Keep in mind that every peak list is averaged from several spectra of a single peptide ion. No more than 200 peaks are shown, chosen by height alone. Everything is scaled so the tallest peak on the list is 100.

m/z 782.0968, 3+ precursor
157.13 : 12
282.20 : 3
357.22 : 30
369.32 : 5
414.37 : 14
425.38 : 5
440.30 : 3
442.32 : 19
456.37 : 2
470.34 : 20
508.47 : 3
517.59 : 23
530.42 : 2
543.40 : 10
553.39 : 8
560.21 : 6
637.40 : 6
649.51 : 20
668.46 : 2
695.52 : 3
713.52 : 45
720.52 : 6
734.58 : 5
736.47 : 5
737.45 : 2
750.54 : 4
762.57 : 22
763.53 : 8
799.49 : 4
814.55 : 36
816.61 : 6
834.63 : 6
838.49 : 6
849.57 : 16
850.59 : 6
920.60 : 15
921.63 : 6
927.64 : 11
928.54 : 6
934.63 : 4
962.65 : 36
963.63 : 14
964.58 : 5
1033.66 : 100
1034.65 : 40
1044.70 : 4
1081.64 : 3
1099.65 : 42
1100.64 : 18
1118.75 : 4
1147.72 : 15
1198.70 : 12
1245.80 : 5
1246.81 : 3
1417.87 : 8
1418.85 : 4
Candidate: IAIVHDIAEAIVGDITPSDGIPK - 99%
Modifications: none
Bond coverage: 10 of 22
Order not fixed by the main ion series: I1-D6, A8-E9, G13-D14, P17-D19, G20-K23
Peak assignments: 157.13: a2 | 357.22: y3 or y7++ | 414.37: y4 | 517.59: b10++ | 649.51: b6 | 695.52: y7-H2O | 713.52: y7 | 734.58: a7 | 762.57: b7 | 763.53: b7 iso1 | 814.55: y8 | 816.61: b16++ | 927.64: y9 | 928.54: y9 iso1 | 934.63: a9 | 962.65: b9 | 963.63: b9 iso1 | 1033.66: b10 | 1034.65: b10 iso1 | 1081.64: y11-H2O | 1099.65: y11 or b22++ | 1198.70: y12 | 1245.80: b12 | 1246.81: b12 iso1 | 1417.87: b14 | 1418.85: b14 iso1

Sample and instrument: The sample derives from Zea mays. Note that fragmentation was by HCD. The fragment scans are low resolution (about ±0.5 m/z).